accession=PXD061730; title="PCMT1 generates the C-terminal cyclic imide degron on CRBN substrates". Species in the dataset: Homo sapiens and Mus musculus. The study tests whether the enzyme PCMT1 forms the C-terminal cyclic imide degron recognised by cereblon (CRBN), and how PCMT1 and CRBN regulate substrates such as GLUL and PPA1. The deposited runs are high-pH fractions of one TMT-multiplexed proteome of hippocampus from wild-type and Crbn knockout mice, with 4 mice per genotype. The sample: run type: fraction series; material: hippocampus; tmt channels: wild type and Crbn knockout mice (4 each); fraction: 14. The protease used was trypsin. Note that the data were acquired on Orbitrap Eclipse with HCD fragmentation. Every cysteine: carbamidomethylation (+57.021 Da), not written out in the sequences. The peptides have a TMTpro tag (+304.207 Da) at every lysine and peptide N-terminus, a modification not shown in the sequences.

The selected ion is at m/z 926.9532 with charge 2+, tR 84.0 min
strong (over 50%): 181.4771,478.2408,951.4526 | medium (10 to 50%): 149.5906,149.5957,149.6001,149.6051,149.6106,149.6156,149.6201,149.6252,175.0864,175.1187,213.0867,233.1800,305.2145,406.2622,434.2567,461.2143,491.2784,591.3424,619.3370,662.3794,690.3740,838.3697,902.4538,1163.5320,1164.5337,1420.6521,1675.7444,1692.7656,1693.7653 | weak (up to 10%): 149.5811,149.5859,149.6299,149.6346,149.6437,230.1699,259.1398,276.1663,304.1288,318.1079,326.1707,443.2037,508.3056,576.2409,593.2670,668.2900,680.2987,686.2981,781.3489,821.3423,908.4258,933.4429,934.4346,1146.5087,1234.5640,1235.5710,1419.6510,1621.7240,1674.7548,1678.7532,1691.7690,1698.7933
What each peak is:
- 175.1187: y1 +R
- 276.1663: y2 +T
- 478.2408: y3 +W(+15.99)
- 593.2670: y4 +D
- 680.2987: y5 +S
- 781.3489: y6 +T
- 838.3697: y7 +G
- 951.4526: y8 +L
- 1163.5320: y10 +PD
- 1234.5640: y11 +A
- 1419.6510: y13 +GQ
- 434.2567: b1 +E
- 491.2784: b2 +G
- 619.3370: b3 +Q
- 690.3740: b4 +A
- 902.4538: b6 +PD
- 259.1398: y2-NH3
- 461.2143: y3-NH3
- 576.2409: y4-NH3
- 821.3423: y7-NH3
- 933.4429: y8-H2O
- 934.4346: y8-NH3
- 1146.5087: y10-NH3
- 406.2622: a1
- 591.3424: a3
- 662.3794: a4
- 213.0867: internal PD
- 304.1288: internal W(+15.99)T
- 318.1079: internal DW(+15.99)
- 326.1707: internal PDL
- 305.2145: intact tag
- 1164.5337: y10 13C
- 1235.5710: y11 13C
Proposed peptide: EGQAPDLGTSDW(+15.99)TR (90%)
Modified residues: oxidation on W12 | Formula: C72[13C]7H122N20[15N]2O29 | Theoretical neutral mass: 1851.8924 Da | Precursor error: -0.3 ppm | Share of listed intensity explained: 52% | Backbone bonds with an ion: 12 of 13 | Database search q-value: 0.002 | Order not fixed by the main ion series: P5-D6